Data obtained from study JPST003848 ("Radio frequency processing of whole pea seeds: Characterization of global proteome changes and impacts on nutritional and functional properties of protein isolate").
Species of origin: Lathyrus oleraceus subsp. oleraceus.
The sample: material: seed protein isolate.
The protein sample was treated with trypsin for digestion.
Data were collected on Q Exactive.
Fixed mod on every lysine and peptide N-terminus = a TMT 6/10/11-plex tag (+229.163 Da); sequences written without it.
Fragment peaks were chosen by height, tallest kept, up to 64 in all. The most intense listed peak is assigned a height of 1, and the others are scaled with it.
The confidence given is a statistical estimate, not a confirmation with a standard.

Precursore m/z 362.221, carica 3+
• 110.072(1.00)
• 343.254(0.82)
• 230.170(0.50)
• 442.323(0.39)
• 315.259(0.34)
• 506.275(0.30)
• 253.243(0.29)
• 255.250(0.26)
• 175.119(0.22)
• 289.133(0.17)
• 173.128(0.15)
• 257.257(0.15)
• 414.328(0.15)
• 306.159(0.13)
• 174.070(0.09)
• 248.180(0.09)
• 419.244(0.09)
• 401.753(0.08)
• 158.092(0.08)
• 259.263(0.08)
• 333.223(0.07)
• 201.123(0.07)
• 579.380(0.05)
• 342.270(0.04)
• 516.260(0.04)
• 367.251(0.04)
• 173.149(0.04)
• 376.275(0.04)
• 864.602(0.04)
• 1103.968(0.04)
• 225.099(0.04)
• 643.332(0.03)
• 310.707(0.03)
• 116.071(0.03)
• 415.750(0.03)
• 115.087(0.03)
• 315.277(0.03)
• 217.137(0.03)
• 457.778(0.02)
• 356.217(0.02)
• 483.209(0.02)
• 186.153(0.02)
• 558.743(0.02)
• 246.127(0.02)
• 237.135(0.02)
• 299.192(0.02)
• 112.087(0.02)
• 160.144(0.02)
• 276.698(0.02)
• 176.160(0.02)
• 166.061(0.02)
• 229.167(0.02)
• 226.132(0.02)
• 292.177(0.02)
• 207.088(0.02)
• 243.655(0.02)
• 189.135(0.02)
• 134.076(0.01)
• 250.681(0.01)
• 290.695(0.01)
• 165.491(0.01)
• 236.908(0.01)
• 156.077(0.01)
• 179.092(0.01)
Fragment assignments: {"175.119": "y1", "306.159": "y2", "419.244": "y3", "506.275": "y4", "643.332": "y5", "343.254": "b1", "442.323": "b2", "579.380": "b3", "158.092": "y1-NH3", "289.133": "y2-NH3", "315.259": "a1", "414.328": "a2", "356.217": "precursor-H2O+++", "173.128": "int. SI-CO", "201.123": "int. SI", "207.088": "int. HS-H2O", "225.099": "int. HS", "237.135": "int. VH", "110.072": "imm H", "112.087": "imm R-NH3", "230.170": "whole tag"}
Call: LVHSIMR
ID confidence: 99%
Modified residues: only the fixed ones; Molecular formula: C45[13C]4H86N13[15N]O11S; Intensity explained: 70%; Cleavages seen: 6 of 6; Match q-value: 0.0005; Order not shown by the fragments: none